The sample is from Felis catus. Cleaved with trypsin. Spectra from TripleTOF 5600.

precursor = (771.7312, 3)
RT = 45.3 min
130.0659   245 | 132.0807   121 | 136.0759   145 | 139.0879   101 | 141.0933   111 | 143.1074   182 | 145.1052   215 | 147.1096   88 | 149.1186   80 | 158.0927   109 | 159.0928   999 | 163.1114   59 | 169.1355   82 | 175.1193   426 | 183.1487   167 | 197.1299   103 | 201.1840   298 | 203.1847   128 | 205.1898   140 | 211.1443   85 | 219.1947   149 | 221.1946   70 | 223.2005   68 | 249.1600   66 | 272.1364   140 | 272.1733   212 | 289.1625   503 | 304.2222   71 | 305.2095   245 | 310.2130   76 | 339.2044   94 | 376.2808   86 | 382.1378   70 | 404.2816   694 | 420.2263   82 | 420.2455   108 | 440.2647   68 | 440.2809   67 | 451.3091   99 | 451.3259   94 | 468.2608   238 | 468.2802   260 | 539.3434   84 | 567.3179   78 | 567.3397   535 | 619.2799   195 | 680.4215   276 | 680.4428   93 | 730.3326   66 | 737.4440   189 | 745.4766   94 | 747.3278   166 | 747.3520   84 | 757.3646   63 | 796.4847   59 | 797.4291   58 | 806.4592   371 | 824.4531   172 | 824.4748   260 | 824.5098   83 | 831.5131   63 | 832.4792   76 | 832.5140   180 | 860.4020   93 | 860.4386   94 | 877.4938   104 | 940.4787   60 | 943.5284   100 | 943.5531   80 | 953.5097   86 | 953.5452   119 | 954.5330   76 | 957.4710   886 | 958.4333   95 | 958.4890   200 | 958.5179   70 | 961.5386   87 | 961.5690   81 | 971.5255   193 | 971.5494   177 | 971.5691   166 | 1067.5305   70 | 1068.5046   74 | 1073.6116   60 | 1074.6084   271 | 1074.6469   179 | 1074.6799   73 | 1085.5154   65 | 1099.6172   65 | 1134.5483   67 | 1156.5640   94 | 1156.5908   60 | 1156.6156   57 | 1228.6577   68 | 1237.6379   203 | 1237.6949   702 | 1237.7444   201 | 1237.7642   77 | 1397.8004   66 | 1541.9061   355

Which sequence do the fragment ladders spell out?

The precursor ion (m/z 771.7312, charge 3+) has a neutral mass of 2312.172 Da.

From a start of water plus a proton (19.018), the y ions read from the C-terminal end:
y1 175.1193: +156.1015 = R
y2 289.1625: +114.0432 = N
y 619.2799: +330.1174 = residues left unassigned
y 747.3278: +128.0479 = Q
y 957.4710: +210.1432 = possibly L/I + P (order not shown)
y 1085.5154: +128.0444 = Q
y 1156.5640: +71.0486 = A
Spacing between the final y ion and MH+: 1156.62 = residues left unassigned

The b series is read from the N-terminus and starts from a proton (1.007):
b1 404.2816: +403.2743 = V with the terminal +304.21
b2 567.3397: +163.0581 = Y
b3 680.4215: +113.0818 = L/I
b4 737.4440: +57.0225 = G
b5 824.4748: +87.0308 = S
b6 971.5494: +147.0746 = F
b8 1228.6577: +257.1083 = possibly A + W, or E + Q (order not shown)

Between the cleavages of b 971.5494 and y 1156.5640, by the precursor mass: 186.07 = W

Combined: [iTRAQ8plex]-VYLGSFWAQ[gap 210.1432]Q[gap 330.1174]NR. These steps give only the mass of each gap. Each L may be isoleucine.

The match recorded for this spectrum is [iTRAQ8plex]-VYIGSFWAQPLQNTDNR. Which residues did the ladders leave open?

210.1432: PL, 210.137 by calculation
330.1174: NTD, 330.118 by calculation
The peptide's calculated mass is 2312.186 Da.

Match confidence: secure
Peaks accounted for:
ion	m/z
y1	175.12
y2	289.16
y5	619.28
y6	747.33
y7	860.44
y8	957.47
y9	1085.52
y10	1156.56
b1	404.28
b2	567.34
b3	680.42
b4	737.44
b5	824.47
b6	971.55
b8	1228.66
y1-NH3	158.09
y2-NH3	272.14
y9-H2O	1067.53
y9-NH3	1068.50
b5-H2O	806.46
b6-H2O	953.55
a1	376.28
a2	539.34
a5	796.48
a6	943.55
internal PL-CO	183.15
internal PL	211.14
Y immonium	136.08
W immonium	159.09
intact tag	305.21